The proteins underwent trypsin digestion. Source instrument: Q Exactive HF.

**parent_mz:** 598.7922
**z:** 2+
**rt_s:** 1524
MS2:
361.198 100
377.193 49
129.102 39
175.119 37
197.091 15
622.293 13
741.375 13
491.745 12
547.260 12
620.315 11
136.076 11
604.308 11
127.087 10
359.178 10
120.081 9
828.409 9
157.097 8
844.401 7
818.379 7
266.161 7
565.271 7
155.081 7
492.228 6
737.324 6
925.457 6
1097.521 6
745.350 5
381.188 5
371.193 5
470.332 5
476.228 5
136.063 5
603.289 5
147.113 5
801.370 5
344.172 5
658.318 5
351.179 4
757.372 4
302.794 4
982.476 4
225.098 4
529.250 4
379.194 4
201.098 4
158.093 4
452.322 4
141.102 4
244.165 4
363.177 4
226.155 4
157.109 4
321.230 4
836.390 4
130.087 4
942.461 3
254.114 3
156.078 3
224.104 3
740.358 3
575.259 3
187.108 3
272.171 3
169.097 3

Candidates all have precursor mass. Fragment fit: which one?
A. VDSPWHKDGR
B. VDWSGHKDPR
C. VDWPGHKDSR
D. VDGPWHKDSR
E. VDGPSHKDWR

Answer E: VDGPSHKDWR. b and y ion matches: 4 for A, 5 for B, 4 for C, 6 for D and 12 for E.

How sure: high
Annotated peaks:
y2	361.20
y1	175.12
b2-H2O	197.09
y5	741.38
y8²⁺	491.75
y4	604.31
internal GP-CO	127.09
y6	828.41
b8-H2O	818.38
internal HK	266.16
internal PSHKD	565.27
internal GP	155.08
y7	925.46
y9	1097.52
internal HKD	381.19
y5²⁺	371.19
y3	476.23
y2-NH3	344.17
y8	982.48
internal SH	225.10
y1-NH3	158.09
y1-H2O	157.11
b8	836.39
b3-H2O	254.11
b6-H2O	575.26
a2	187.11